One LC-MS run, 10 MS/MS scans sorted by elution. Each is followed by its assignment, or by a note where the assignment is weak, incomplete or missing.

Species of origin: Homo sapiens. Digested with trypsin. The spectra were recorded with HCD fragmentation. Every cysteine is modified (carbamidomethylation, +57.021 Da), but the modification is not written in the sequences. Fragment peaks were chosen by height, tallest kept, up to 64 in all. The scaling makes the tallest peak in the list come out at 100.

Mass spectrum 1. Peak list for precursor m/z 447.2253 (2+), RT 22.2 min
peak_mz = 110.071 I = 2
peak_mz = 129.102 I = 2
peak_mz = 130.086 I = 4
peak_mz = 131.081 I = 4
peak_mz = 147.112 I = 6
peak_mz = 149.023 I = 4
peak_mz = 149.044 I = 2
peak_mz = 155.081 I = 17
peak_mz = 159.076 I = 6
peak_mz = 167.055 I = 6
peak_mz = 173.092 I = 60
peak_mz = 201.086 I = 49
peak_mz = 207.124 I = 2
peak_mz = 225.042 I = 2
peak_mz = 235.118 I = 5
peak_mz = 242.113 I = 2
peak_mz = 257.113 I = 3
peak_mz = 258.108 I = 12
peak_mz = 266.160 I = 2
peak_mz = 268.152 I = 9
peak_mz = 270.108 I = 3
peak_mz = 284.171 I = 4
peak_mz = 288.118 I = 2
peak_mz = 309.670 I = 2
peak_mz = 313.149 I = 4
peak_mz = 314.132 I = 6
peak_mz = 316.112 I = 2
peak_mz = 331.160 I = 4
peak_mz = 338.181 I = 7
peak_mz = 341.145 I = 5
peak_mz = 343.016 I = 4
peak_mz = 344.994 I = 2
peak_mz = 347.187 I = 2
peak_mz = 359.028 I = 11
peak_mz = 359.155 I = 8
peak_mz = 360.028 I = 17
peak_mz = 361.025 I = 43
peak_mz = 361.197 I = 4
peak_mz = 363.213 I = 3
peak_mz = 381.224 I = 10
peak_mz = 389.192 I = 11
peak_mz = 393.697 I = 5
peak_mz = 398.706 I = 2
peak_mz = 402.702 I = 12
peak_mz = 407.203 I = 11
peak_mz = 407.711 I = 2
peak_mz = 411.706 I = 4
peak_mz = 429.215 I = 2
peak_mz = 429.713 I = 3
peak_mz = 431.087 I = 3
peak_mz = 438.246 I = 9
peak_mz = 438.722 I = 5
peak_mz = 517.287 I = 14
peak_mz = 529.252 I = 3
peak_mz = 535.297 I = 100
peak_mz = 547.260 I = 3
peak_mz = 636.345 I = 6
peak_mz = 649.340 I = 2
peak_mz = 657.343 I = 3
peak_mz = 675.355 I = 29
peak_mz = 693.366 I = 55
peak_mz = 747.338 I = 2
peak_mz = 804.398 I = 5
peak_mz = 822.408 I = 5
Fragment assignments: 147.11 = y1; 284.17 = y2; 381.22 = y3; 438.25 = y4; 535.30 = y5; 268.15 = y5^2; 636.35 = y6; 693.37 = y7; 347.19 = y7^2; 822.41 = y8; 411.71 = y8^2; 201.09 = b2; 258.11 = b3; 359.16 = b4; 747.34 = b8; 129.10 = y1-H2O; 130.09 = y1-NH3; 266.16 = y2-H2O; 363.21 = y3-H2O; 309.67 = y6-H2O^2; 675.36 = y7-H2O; 338.18 = y7-H2O^2; 804.40 = y8-H2O; 402.70 = y8-H2O^2; 341.15 = b4-H2O; 173.09 = a2; 331.16 = a4; 131.08 = internal-GT-CO; 155.08 = internal-PG; 159.08 = internal-GT; 207.12 = internal-PH-CO; 235.12 = internal-PH; 270.11 = internal-EGT-H2O; 288.12 = internal-EGT; 313.15 = internal-GTPG; 389.19 = internal-PGPH; 110.07 = immonium H
Hits:
1. AEGTPGPHK (0.99)
PTMs: none
Calculated mass: 892.4403 Da
Bond coverage: 8 of 8

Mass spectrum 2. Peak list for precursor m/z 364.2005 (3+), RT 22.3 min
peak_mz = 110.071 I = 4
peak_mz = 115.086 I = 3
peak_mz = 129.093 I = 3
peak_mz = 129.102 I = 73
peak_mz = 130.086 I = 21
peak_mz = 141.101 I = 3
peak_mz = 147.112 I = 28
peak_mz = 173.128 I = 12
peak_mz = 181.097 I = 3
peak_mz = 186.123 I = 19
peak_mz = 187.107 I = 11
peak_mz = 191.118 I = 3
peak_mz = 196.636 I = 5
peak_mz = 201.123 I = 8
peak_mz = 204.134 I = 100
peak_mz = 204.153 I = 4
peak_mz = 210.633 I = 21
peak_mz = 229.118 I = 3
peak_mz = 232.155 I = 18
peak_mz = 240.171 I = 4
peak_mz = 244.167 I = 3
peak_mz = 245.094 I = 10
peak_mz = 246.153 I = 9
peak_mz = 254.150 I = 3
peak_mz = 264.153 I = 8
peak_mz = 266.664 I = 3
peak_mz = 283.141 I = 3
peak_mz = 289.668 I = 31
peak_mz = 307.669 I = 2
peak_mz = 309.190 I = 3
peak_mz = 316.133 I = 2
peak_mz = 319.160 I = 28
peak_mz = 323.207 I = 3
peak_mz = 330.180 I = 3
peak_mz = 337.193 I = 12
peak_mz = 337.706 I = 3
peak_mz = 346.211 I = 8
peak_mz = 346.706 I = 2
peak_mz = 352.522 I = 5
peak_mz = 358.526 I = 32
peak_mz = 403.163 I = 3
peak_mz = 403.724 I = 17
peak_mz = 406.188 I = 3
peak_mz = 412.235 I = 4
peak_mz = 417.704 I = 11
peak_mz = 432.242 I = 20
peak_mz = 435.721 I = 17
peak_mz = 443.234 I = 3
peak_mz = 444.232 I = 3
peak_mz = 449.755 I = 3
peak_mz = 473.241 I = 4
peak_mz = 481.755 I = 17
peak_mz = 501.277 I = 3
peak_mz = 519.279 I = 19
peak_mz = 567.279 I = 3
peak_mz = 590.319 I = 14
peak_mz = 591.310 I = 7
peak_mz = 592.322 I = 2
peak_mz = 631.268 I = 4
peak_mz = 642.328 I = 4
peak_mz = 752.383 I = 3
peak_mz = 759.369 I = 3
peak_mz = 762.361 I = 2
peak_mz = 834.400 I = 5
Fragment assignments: 147.11 = y1; 204.13 = y2; 319.16 = y3; 432.24 = y4; 519.28 = y5; 590.32 = y6; 834.40 = y8; 417.70 = y8^2; 481.76 = y9^2; 129.10 = b2^2; 501.28 = b4; 330.18 = b6^2; 444.23 = b8^2; 130.09 = y1-NH3; 186.12 = y2-H2O; 187.11 = y2-NH3; 449.76 = y9-CH4SO^2; 473.24 = y9-NH3^2; 240.17 = b2-NH3; 642.33 = b6-NH3; 435.72 = b8-NH3^2; 358.53 = p-NH3^3; 173.13 = internal-SL-CO; 201.12 = internal-SL; 229.12 = internal-LD; 245.09 = internal-PM[Oxidation]; 316.13 = internal-PM[Oxidation]A; 403.16 = internal-PM[Oxidation]AS
Hits:
1. KKPM[Oxidation]ASLDGK (0.99)
PTMs: oxidation on M4
Calculated mass: 1089.5852 Da
Bond coverage: 8 of 9

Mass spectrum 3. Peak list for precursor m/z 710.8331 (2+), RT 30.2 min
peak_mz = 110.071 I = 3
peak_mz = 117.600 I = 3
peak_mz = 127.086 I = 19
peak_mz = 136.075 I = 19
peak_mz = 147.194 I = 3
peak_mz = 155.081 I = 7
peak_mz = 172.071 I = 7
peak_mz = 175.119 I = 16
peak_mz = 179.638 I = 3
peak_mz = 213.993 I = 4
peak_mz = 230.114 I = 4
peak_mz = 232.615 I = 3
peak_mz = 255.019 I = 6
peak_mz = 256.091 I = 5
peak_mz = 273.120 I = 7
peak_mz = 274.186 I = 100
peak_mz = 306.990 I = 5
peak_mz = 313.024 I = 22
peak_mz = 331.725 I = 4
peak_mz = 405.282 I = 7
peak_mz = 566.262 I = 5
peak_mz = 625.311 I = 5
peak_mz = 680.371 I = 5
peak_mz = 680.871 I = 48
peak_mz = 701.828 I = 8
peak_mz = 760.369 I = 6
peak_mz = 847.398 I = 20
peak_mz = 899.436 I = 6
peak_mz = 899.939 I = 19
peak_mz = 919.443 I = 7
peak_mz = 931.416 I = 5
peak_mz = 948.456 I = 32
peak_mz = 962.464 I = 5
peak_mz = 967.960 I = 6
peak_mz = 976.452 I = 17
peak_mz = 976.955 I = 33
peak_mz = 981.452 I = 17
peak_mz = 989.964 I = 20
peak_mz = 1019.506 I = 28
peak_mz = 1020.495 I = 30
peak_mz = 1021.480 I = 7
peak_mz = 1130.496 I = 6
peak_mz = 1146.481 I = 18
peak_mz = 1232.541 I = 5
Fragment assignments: 175.12 = y1; 274.19 = y2; 760.37 = y6; 847.40 = y7; 948.46 = y8; 1019.51 = y9; 172.07 = b2; 273.12 = b3; 1146.48 = b11; 931.42 = y8-NH3; 256.09 = b3-NH3; 701.83 = p-NH3^2; 230.11 = internal-TQ; 110.07 = immonium H
Hits:
1. GNTQATSHSFDVR at M+1 (0.90)
PTMs: none
Calculated mass: 1418.6539 Da
Bond coverage: 8 of 12

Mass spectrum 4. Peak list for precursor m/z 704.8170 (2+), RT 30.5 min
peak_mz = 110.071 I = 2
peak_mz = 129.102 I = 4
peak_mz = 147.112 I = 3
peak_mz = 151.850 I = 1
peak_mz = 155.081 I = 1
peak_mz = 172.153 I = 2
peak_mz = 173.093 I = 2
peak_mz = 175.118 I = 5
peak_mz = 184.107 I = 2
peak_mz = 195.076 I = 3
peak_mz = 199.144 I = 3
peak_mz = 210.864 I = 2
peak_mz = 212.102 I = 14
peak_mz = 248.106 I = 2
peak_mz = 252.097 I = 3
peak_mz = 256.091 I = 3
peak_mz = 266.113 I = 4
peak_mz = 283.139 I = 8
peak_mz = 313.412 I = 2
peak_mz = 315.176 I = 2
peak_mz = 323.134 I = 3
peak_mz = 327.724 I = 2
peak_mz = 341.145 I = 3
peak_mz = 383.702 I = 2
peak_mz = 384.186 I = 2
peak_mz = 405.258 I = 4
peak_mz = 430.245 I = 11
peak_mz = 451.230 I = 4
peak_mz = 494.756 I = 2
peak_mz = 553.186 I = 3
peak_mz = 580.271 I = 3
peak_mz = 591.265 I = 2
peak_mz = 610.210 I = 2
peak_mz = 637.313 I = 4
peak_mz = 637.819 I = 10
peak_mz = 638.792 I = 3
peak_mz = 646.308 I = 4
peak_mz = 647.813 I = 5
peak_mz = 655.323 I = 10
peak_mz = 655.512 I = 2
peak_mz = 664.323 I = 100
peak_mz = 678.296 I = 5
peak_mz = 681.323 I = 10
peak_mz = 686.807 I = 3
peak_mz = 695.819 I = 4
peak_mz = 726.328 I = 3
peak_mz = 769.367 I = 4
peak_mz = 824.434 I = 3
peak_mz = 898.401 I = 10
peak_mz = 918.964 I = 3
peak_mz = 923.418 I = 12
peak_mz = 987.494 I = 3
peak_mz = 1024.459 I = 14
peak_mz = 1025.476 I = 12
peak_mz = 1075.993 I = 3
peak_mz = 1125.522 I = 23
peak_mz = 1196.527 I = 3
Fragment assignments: 175.12 = y1; 451.23 = y3; 580.27 = y4; 681.32 = y5; 923.42 = y7; 1024.46 = y8; 1125.52 = y9; 212.10 = b2; 283.14 = b3; 384.19 = b4; 638.79 = y11-NH3^2; 195.08 = b2-NH3; 266.11 = b3-NH3; 184.11 = a2; 695.82 = p-NH3^2
Hits:
1. NPATTNQTEFER at M+1 (0.90)
PTMs: none
Calculated mass: 1406.6426 Da
Bond coverage: 8 of 11

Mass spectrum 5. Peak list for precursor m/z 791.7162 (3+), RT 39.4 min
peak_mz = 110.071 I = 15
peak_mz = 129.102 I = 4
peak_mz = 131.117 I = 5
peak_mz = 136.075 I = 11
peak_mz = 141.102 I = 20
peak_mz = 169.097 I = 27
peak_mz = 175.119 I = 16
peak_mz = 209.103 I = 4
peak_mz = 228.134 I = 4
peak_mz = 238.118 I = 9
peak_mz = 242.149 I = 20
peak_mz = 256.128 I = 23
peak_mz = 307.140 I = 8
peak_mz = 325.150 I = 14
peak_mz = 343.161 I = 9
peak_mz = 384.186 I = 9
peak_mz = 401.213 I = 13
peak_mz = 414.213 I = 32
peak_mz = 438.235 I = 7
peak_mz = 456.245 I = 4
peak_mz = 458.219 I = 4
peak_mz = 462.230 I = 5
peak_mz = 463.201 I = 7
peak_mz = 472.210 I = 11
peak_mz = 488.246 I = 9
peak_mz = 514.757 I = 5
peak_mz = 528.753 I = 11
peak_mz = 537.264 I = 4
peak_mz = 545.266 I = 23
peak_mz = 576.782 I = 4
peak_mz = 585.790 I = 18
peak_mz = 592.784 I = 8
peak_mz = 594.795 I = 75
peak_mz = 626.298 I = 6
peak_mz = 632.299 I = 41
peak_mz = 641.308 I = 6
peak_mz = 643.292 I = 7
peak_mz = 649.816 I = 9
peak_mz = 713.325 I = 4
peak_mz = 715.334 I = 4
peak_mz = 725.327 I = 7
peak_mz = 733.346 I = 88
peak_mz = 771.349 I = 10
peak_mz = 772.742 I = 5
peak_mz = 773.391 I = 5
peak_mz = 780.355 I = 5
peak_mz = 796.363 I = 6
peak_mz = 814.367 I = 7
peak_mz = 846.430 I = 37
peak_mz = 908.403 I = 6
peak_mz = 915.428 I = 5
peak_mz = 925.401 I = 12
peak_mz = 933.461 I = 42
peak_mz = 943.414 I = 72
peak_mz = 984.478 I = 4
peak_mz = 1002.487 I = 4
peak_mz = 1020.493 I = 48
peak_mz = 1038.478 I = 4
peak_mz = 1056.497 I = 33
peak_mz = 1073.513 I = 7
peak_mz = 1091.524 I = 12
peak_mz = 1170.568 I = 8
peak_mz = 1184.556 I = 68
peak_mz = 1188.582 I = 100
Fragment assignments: 175.12 = y1; 401.21 = y3; 488.25 = y4; 545.27 = y5; 632.30 = y6; 733.35 = y7; 846.43 = y8; 933.46 = y9; 1020.49 = y10; 1091.52 = y11; 1188.58 = y12; 594.80 = y12^2; 414.21 = b3; 626.30 = b5; 713.33 = b6; 814.37 = b7; 943.41 = b8; 472.21 = b8^2; 1056.50 = b9; 528.75 = b9^2; 1184.56 = b10; 592.78 = b10^2; 641.31 = b11^2; 384.19 = y3-NH3; 715.33 = y7-H2O; 1002.49 = y10-H2O; 1073.51 = y11-H2O; 537.26 = y11-H2O^2; 1170.57 = y12-H2O; 585.79 = y12-H2O^2; 649.82 = y13-H2O^2; 796.36 = b7-H2O; 925.40 = b8-H2O; 463.20 = b8-H2O^2; 1038.48 = b9-H2O; 141.10 = internal-PA-CO; 169.10 = internal-PA; 238.12 = internal-PAS-H2O; 242.15 = internal-LQ; 256.13 = internal-PAS; 343.16 = internal-PASS; 456.25 = internal-PASSL; 643.29 = internal-PDSTEL; 110.07 = immonium H; 136.08 = immonium Y
Hits:
1. LYHPDSTELQPASSLTSGSPER at M+1 (0.90)
PTMs: none
Calculated mass: 2371.1292 Da
Bond coverage: 17 of 21

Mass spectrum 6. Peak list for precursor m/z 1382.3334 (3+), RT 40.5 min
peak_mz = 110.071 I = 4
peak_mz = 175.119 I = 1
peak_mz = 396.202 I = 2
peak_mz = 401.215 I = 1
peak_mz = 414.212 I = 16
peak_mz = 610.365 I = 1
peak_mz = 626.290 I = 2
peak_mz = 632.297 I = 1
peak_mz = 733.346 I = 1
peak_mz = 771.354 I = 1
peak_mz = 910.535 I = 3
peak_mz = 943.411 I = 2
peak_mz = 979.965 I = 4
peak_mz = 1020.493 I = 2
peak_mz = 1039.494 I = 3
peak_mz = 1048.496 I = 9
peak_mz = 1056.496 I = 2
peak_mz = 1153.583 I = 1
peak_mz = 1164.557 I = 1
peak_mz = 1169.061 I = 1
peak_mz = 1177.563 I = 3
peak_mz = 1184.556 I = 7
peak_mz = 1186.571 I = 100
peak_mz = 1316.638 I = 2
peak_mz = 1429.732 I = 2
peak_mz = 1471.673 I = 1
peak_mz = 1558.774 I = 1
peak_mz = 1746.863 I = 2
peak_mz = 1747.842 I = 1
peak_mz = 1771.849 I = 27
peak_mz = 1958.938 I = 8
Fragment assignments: 175.12 = y1; 401.22 = y3; 632.30 = y6; 733.35 = y7; 1020.49 = y10; 1316.64 = y13; 1429.73 = y14; 1558.77 = y15; 1746.86 = y17; 1958.94 = y19; 979.97 = y19^2; 1048.50 = y20^2; 1186.57 = y22^2; 1039.49 = y20-H2O^2; 1177.56 = y22-H2O^2; 414.21 = internal-LYH; 110.07 = immonium H
Hits:
1. PMASLDGKGDSSWTLARLYHPDSTELQPASSLTSGSPER (0.90)
PTMs: none
Calculated mass: 4143.9808 Da
Bond coverage: 12 of 38

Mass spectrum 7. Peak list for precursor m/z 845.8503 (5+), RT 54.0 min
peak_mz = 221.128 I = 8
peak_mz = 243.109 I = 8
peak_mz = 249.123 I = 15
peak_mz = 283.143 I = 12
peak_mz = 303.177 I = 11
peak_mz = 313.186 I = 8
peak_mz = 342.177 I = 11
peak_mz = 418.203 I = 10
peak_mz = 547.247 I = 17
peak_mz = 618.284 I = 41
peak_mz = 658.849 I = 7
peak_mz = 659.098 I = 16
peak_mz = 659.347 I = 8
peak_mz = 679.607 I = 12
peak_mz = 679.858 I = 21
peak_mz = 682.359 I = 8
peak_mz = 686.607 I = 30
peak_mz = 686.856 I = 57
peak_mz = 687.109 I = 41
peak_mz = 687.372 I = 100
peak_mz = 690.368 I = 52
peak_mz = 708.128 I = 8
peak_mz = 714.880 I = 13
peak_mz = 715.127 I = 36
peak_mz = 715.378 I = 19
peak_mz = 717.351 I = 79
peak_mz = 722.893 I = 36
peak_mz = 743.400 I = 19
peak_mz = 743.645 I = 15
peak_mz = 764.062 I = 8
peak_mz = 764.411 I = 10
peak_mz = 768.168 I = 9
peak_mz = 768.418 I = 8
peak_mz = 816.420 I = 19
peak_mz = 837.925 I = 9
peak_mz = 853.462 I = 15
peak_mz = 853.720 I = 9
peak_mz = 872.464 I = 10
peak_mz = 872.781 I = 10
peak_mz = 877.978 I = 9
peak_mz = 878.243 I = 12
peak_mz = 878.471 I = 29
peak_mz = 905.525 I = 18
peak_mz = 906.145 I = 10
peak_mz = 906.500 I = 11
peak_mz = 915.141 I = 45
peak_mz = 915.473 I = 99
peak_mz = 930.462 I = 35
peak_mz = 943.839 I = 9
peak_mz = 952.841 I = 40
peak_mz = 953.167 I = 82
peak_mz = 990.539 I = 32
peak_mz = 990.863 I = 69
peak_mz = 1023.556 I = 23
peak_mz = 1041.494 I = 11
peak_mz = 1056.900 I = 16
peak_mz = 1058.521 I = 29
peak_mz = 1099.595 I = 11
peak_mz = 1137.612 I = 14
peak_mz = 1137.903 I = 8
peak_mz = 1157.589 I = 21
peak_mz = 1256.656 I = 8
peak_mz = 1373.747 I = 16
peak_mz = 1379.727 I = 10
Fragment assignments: 303.18 = y3; 418.20 = y4; 547.25 = y5; 618.28 = y6; 717.35 = y7; 816.42 = y8; 930.46 = y9; 1058.52 = y10; 1157.59 = y11; 1256.66 = y12; 915.14 = b23^3; 952.84 = b24^3; 1023.56 = b26^3; 1041.49 = y10-NH3; 313.19 = internal-NVV; 342.18 = internal-VQN; 915.47 = b23^3 iso1; 953.17 = b24^3 iso1
Hits:
1. ITWFKGDRPLSLTERHHLTPDNQLLVVQNVVAEDAGR (0.90)
PTMs: none
Calculated mass: 4224.2192 Da
Bond coverage: 12 of 36

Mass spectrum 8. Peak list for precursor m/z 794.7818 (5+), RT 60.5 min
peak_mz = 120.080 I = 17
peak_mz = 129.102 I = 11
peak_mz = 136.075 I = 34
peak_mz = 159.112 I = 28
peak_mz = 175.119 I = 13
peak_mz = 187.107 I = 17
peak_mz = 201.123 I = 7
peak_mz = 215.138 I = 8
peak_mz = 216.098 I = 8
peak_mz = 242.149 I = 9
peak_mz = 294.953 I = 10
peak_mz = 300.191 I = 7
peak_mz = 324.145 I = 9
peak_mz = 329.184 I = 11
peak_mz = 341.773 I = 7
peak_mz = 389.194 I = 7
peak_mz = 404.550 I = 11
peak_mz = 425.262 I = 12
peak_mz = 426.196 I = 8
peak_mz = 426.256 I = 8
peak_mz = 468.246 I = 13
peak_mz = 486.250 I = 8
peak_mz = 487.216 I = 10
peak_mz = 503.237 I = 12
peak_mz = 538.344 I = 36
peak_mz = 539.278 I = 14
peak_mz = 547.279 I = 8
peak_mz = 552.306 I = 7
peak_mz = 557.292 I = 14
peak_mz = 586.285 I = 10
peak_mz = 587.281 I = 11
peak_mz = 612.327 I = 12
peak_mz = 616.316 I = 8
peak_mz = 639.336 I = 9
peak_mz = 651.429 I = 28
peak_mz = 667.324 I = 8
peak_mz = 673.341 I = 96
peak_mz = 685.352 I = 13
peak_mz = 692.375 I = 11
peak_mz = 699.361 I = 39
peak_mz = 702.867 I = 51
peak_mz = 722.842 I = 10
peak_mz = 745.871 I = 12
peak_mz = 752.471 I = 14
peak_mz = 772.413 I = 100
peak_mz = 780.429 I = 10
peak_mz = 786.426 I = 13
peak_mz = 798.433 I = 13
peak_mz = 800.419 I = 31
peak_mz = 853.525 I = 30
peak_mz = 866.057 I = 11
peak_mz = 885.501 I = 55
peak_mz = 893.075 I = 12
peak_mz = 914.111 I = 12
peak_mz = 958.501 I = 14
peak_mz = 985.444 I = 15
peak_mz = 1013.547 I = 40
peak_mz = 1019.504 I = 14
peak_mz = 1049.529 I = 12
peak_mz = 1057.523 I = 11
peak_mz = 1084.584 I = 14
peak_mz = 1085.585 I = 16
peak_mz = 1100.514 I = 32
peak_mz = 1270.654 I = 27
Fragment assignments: 175.12 = y1; 425.26 = y3; 538.34 = y4; 651.43 = y5; 752.47 = y6; 853.53 = y7; 487.22 = b4; 586.29 = b5; 699.36 = b6; 800.42 = b7; 1100.51 = b10; 772.41 = y13-H2O^2; 329.18 = internal-LTN; 120.08 = immonium F; 136.08 = immonium Y
Hits:
1. KDNEVLTNADMENFVHVHAQDGEVMEYTTILHLR at M+1 (0.90)
PTMs: none
Calculated mass: 3967.8833 Da
Bond coverage: 11 of 33

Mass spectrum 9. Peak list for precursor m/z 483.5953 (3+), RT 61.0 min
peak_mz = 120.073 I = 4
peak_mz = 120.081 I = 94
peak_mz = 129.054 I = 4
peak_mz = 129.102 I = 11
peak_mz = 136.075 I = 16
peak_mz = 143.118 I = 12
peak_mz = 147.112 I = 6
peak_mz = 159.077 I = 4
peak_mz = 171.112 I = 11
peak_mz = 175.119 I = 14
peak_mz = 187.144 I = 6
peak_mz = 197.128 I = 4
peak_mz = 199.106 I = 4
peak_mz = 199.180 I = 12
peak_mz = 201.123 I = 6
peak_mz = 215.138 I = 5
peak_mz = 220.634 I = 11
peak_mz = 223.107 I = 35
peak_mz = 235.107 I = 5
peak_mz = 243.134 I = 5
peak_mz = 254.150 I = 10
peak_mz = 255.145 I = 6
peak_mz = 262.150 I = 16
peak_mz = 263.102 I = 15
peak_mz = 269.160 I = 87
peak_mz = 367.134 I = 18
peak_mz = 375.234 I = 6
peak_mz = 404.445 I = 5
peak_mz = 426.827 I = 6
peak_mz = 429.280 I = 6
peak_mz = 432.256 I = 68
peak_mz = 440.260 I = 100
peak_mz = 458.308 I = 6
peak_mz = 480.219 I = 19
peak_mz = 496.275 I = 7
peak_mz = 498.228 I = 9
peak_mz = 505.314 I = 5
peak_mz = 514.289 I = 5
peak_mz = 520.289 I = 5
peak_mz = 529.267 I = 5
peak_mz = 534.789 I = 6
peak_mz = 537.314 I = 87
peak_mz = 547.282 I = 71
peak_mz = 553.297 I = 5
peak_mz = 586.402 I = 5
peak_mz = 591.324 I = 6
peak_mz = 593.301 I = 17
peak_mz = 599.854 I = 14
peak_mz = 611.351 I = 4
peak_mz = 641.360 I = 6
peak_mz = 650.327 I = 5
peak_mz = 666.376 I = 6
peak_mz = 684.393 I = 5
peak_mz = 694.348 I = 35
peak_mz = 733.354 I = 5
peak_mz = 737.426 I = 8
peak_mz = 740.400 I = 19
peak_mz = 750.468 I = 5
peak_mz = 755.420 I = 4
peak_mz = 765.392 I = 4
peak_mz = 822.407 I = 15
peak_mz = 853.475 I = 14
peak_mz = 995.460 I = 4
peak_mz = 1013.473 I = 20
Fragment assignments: 175.12 = y1; 262.15 = y2; 375.23 = y3; 432.26 = y4; 547.28 = y5; 694.35 = y6; 765.39 = y7; 822.41 = y8; 171.11 = b2; 514.29 = b5; 684.39 = b7; 755.42 = b8; 529.27 = y5-H2O; 254.15 = b3-H2O; 496.28 = b5-H2O; 666.38 = b7-H2O; 737.43 = b8-H2O; 143.12 = a2; 120.08 = immonium F
Hits:
1. IGTLELGAFDGLSR (0.99)
PTMs: none
Calculated mass: 1447.7671 Da
Bond coverage: 10 of 13

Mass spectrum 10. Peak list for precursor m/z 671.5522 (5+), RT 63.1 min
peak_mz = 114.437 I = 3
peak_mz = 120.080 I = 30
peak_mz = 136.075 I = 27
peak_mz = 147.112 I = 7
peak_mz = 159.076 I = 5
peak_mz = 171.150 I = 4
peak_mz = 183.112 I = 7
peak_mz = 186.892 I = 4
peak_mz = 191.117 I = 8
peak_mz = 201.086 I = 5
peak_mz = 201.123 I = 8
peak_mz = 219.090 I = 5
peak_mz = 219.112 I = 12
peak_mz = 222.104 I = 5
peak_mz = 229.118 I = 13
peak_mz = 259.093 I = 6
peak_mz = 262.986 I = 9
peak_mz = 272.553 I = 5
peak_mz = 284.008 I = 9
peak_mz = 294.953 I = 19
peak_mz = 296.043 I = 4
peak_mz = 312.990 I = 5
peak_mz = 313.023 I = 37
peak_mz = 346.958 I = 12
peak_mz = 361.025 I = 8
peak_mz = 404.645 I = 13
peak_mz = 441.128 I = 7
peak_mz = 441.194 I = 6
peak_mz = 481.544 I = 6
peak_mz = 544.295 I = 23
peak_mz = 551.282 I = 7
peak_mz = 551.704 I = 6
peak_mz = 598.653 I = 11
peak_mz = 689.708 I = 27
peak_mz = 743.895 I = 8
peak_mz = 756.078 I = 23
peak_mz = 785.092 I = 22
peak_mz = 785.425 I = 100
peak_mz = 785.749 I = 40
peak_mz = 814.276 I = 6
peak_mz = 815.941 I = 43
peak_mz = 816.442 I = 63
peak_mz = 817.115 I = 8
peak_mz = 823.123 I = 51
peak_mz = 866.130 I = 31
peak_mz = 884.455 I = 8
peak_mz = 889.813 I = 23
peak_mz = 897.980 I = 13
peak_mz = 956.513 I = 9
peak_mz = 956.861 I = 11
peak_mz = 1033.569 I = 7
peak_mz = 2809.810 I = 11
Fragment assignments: 147.11 = y1; 183.11 = y3^2; 551.28 = y5; 1033.57 = y19^2; 756.08 = y21^3; 785.09 = y22^3; 229.12 = b2; 201.12 = a2; 120.08 = immonium F; 785.43 = y22^3 iso1
Hits:
1. LDEESLAELSSLSVLRLSHNSISHIAEGAFK at M+1 (0.60)